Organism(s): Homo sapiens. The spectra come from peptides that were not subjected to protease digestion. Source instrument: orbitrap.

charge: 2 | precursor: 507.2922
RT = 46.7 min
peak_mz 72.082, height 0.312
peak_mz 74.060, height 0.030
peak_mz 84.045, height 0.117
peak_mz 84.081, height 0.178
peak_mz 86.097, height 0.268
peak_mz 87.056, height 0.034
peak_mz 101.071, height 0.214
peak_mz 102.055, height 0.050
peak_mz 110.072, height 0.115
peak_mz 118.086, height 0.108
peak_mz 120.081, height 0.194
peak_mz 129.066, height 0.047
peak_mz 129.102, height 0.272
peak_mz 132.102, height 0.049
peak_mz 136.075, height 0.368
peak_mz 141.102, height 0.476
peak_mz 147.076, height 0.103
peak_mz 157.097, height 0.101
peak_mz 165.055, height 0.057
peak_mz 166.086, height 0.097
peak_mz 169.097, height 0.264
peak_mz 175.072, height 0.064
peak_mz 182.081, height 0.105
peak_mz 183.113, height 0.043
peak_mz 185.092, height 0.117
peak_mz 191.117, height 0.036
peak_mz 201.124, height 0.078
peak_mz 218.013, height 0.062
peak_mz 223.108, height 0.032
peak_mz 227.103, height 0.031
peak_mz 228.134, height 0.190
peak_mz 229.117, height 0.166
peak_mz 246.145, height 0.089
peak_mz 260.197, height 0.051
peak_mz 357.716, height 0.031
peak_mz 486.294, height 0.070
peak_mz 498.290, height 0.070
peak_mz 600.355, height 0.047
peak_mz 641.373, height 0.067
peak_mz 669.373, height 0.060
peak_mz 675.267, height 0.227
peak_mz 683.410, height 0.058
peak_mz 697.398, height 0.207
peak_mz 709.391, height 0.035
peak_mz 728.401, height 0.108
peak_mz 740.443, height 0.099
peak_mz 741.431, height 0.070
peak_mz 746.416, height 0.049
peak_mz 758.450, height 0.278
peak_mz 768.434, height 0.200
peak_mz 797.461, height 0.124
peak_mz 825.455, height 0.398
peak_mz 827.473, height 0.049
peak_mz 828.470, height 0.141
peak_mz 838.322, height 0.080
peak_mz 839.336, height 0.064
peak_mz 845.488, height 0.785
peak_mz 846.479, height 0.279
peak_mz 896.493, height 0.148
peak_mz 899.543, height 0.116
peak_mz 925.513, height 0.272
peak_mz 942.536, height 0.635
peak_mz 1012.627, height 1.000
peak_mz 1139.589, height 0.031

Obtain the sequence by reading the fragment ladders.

The precursor ion (m/z 507.2922, charge 2+) has a neutral mass of 1012.570 Da.

y ladder, starting at 19.018 for water plus a proton, read from the C-terminus:
y1 118.086: +99.068 = V
y2 246.145: +128.059 = Q
y(n) 758.450: +512.305 = a gap that this step does not resolve
y(n) 845.488: +87.038 = S
y(n) 942.536: +97.048 = P
MH+ - last y ion: 71.04 = A

From the N-terminus, the b series, with one proton (1.007) as its origin:
b2 169.097: +168.090 = a gap that may be A + P (this step gives no order)
b(n) 669.373: +500.276 = a gap that this step does not resolve
b(n) 768.434: +99.061 = V
b(n) 896.493: +128.059 = Q
Subtracting water and the last b ion from MH+: 99.07 = V

Given the precursor mass, the b ion at 669.373 and the y ion at 758.450 break bonds that are 413.24 apart: a gap that this step does not resolve

These singly charged ions give only part of the sequence: APS<gap 413.24>VQV.

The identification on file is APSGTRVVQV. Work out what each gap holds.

- GTRV: calculated 413.239, observed 413.24
Its calculated mass is 1012.567 Da, and the precursor gives 1012.570.

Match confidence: 0.99
Ion assignments: 72.08: Imm-V | 74.06: Imm-T | 84.05: Imm-Q-NH3 | 101.07: Imm-Q | 118.09: y(1) | 141.10: a(2) | 157.10: internal-PS-CO | 169.10: b(2) | 185.09: internal-PS | 228.13: a(3) | 229.12: y(2)-NH3 | 246.15: y(2) | 498.29: prec-H2O^2+ | 641.37: a(7) | 669.37: b(7) | 740.44: y(7)-H2O | 741.43: y(7)-NH3 | 758.45: y(7) | 768.43: b(8) | 827.47: y(8)-H2O | 845.49: y(8) | 896.49: b(9) | 925.51: y(9)-NH3 | 942.54: y(9)